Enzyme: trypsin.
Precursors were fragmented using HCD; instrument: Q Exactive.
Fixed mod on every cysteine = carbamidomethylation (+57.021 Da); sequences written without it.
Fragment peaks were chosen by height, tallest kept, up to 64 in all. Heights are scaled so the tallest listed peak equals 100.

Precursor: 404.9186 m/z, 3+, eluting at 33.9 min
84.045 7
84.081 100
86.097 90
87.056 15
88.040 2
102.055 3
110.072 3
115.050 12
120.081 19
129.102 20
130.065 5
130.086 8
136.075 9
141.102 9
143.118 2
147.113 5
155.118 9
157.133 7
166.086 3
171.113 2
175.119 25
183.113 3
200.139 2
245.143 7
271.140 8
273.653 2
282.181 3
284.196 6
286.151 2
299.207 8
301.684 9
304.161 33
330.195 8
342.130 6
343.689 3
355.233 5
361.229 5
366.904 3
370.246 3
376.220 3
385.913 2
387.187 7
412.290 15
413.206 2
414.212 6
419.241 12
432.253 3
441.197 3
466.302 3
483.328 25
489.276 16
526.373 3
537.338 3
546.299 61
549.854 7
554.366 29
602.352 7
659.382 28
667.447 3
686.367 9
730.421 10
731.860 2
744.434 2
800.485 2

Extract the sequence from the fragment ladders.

The precursor ion (m/z 404.9186, charge 3+) has a neutral mass of 1211.734 Da.

y ladder from the C-terminus, baseline water + proton = 19.018:
y1 175.119: +156.101 = R
y2 304.161: +129.042 = E
y(n) 546.299: +242.138 = a gap consistent with E + L/I, or K + N
y(n) 659.382: +113.083 = L/I
y(n) 730.421: +71.039 = A
Subtract the last y ion from the whole peptide (MH+): 482.32 = a stretch that the mass alone does not identify

The b ions, taken from the N-terminus, build up from a proton (1.007):
b2 200.139: +199.132 = a gap consistent with A + K
b3 299.207: +99.068 = V
b4 412.290: +113.083 = L/I
b5 483.328: +71.038 = A
b6 554.366: +71.038 = A
b7 667.447: +113.081 = L/I
Whole peptide (MH+, less water) minus the last b ion: 527.28 = a stretch that the mass alone does not identify

The steps fix [199.132]VLAAL[242.138]ER, where a mass stands for residues that they leave open. Each L may be isoleucine.

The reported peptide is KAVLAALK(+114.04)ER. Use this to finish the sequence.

199.132 = KA (calculated 199.132)
242.138 = K(+114.04) (calculated 242.138)
Calculated mass 1211.735 Da; observed 1211.734 Da.

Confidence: almost certain
Peak assignments:
84.045 imm E-H2O
84.081 imm K-NH3
86.097 imm L/I
102.055 imm E
141.102 b3-H2O++
143.118 AV-CO internal
171.113 AV internal
175.119 y1
183.113 b2-NH3
200.139 b2
273.653 y3++
282.181 b3-NH3
284.196 AVL internal
286.151 y2-H2O
299.207 b3
304.161 y2
330.195 y4++
355.233 AVLA internal
412.290 b4
466.302 b5-NH3
483.328 b5
526.373 a6
537.338 b6-NH3
546.299 y3
554.366 b6
659.382 y4
667.447 b7
730.421 y5